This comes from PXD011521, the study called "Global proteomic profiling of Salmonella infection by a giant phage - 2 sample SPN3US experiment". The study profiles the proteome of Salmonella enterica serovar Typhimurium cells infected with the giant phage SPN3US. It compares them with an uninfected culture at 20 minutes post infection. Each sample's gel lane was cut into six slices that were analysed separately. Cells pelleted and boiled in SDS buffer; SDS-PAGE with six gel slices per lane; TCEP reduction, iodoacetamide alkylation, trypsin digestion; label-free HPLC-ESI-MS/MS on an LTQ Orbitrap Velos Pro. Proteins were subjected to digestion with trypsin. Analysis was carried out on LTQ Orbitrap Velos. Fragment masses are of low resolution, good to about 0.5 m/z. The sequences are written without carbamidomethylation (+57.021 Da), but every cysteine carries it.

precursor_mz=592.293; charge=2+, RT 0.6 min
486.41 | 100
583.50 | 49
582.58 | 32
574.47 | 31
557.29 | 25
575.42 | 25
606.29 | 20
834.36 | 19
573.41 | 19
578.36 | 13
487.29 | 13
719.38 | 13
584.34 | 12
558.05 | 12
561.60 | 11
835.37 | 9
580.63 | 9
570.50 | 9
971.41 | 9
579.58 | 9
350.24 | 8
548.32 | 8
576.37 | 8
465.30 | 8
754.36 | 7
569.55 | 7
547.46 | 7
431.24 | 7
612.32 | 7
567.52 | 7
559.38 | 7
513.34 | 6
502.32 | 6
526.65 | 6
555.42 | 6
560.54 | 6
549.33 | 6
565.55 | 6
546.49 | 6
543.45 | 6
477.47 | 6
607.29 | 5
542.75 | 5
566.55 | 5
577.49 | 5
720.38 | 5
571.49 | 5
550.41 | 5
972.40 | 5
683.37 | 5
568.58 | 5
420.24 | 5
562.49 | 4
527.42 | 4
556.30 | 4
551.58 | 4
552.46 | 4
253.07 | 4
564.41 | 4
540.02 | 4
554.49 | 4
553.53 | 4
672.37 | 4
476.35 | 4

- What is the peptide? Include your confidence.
    VIHDIGEMNR, 99%

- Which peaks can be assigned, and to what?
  {"y8++": 486.41, "precursor-H2O++": 583.50, "y5": 606.29, "y7": 834.36, "b5": 578.36, "y6": 719.38, "y7 iso1": 835.37, "y8": 971.41, "b3": 350.24, "b4": 465.30, "y5 iso1": 607.29, "y9++": 542.75, "y6 iso1": 720.38, "y8 iso1": 972.40, "y3": 420.24}